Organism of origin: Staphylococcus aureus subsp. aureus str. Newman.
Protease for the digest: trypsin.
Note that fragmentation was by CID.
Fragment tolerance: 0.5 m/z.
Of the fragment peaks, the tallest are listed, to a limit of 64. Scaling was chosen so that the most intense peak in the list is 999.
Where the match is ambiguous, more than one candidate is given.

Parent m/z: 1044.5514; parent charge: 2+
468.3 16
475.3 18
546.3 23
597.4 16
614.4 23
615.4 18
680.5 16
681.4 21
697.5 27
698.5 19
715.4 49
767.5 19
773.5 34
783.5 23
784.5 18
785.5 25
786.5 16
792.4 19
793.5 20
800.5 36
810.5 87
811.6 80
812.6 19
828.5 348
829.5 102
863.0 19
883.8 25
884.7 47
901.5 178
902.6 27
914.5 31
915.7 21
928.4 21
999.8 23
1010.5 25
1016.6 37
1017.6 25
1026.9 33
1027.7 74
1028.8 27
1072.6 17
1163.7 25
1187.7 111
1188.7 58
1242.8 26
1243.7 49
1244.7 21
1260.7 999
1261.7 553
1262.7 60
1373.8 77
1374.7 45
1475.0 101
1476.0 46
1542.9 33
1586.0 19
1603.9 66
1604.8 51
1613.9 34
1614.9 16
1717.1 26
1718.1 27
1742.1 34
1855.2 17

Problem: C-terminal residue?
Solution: Lysine (K).

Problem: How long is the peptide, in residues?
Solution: Residue count: 18.

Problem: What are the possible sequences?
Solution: KNEIETLPFDQNLAQLSK [almost certain]

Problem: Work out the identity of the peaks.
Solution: 468.3 = b4-NH3; 475.3 = y4; 546.3 = y5; 597.4 = b5-NH3; 614.4 = b5; 697.5 = b6-H2O; 715.4 = b6; 773.5 = y7; 793.5 = y14-H2O++; 800.5 = a7; 810.5 = b7-H2O; 828.5 = b7; 829.5 = b7 isotope; 884.7 = y8-NH3; 901.5 = y8; 902.6 = y8 isotope; 914.5 = y16-H2O++; 1016.6 = y9; 1017.6 = y9 isotope; 1072.6 = b9; 1163.7 = y10; 1187.7 = b10; 1188.7 = b10 isotope; 1242.8 = y11-H2O; 1243.7 = y11-NH3; 1244.7 = y11-NH3 isotope; 1260.7 = y11; 1261.7 = y11 isotope; 1373.8 = y12; 1374.7 = y12 isotope; 1475.0 = y13; 1476.0 = y13 isotope; 1542.9 = b13; 1603.9 = y14; 1604.8 = y14 isotope; 1613.9 = b14; 1614.9 = b14 isotope; 1717.1 = y15; 1718.1 = y15 isotope; 1742.1 = b15

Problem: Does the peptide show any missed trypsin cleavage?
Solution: 1 altogether: after K1.